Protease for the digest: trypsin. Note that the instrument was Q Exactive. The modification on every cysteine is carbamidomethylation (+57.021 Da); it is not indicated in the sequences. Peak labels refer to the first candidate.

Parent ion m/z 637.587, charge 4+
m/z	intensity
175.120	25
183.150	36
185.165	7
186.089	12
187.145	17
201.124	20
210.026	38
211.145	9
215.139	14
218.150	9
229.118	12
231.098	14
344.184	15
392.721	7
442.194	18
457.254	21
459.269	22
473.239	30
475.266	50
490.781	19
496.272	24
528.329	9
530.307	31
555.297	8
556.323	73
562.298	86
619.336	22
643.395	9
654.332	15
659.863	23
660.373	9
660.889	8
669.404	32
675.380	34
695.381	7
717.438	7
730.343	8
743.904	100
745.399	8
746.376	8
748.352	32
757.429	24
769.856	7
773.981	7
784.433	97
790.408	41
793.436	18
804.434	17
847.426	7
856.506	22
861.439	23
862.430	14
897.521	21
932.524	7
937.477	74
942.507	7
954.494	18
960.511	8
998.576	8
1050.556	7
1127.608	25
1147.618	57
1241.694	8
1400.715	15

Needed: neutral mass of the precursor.
Applying (m/z − 1.00728) × 4 yields 2546.319 Da.

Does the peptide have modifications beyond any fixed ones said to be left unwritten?
No, there is none to report.

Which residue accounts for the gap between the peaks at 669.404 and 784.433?
Observed 115.029, residue mass 115.027, matched to aspartate (D).

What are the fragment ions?
m/z 175.120: y1
m/z 183.150: PI-CO internal
m/z 187.145: LT-CO internal
m/z 201.124: IS internal
m/z 211.145: PI internal
m/z 215.139: LT internal
m/z 229.118: ID internal
m/z 231.098: TE internal
m/z 344.184: LTE internal
m/z 392.721: b8 2+
m/z 457.254: b5
m/z 473.239: PIFD internal
m/z 475.266: y5
m/z 490.781: b10-H2O 2+
m/z 528.329: a6
m/z 556.323: b6
m/z 562.298: y6
m/z 654.332: y12 2+
m/z 669.404: b7
m/z 675.380: y7
m/z 784.433: b8
m/z 790.408: y8
m/z 897.521: b9
m/z 937.477: y9
m/z 998.576: b10
m/z 1050.556: y10
m/z 1127.608: b11
m/z 1147.618: y11
m/z 1400.715: b13

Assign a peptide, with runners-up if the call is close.
RGGVSVIDLTELCPIFDISGTAAR
Probability: 0.99

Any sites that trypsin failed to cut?
Missed cleavages: 1; C-terminal to R1.

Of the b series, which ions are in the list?
b5, b6, b7, b8, b9, b10, b11 and b13.

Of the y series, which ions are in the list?
y1, y5, y6, y7, y8, y9, y10, y11 and y12.

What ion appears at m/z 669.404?
m/z 669.404: b7, the first 7 residues (RGGVSVI), charge 1+.